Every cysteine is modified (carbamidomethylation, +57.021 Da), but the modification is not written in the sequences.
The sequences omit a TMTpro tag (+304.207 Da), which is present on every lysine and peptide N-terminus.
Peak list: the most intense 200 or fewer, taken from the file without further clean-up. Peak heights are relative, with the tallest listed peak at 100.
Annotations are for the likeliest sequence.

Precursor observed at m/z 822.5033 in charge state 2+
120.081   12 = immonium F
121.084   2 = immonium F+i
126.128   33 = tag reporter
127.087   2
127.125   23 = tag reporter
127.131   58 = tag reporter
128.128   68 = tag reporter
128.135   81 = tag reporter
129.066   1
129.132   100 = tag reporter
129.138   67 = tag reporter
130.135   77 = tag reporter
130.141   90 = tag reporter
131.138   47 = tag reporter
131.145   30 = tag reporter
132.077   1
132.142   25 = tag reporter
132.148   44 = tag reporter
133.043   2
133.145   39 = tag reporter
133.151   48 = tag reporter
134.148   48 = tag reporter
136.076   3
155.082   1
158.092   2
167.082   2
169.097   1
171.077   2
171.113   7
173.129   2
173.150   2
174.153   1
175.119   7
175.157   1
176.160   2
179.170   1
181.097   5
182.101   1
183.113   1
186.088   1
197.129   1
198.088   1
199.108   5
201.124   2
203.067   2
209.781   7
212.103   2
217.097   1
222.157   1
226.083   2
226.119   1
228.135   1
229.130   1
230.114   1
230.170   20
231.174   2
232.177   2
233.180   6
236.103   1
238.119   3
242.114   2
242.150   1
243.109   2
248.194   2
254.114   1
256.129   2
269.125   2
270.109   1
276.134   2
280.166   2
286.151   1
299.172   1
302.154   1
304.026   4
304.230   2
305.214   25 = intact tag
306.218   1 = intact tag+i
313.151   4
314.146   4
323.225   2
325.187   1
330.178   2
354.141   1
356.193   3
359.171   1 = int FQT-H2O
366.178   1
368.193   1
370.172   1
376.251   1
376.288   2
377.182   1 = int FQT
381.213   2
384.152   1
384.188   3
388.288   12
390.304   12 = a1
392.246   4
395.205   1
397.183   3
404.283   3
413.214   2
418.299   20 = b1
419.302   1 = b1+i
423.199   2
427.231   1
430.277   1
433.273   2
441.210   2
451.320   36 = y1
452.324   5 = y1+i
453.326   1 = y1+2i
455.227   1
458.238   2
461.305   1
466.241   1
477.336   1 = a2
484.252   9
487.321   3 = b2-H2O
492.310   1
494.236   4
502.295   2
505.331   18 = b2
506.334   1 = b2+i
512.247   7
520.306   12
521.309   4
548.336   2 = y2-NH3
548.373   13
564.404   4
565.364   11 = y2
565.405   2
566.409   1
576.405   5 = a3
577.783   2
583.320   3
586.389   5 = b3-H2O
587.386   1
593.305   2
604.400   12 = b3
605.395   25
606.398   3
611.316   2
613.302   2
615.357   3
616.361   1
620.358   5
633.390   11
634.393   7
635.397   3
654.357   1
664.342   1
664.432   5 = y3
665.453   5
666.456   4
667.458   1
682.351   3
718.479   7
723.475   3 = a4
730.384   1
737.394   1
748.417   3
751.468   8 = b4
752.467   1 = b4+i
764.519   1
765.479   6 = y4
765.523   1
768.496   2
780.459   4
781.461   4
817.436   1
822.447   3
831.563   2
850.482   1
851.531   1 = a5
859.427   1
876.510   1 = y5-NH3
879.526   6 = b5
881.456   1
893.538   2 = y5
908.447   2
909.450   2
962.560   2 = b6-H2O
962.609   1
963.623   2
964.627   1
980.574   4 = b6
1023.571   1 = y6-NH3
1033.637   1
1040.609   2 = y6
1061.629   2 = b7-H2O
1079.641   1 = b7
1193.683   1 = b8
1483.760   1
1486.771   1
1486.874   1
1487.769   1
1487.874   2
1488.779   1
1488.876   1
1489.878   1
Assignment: LSVFQTVNK (confident)
Elemental formula: C63[13C]14H128N14[15N]4O20; Share of listed intensity explained: 73%; Backbone bonds with an ion: 8 of 8; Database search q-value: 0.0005; Protein: Monocarboxylate transporter 1 (Slc16a1, P53987); Precursor neutral mass: 1642.992 Da; Residues the ladder does not order: none

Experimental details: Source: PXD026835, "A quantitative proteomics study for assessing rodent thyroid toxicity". The sample was prepared from Rattus norvegicus. Experimental condition: strain: Wistar (RjHan:WI), male; material: liver; fraction: 1. The digesting enzyme was trypsin. The mass spectrometer used was Q Exactive HF, with HCD as the fragmentation method.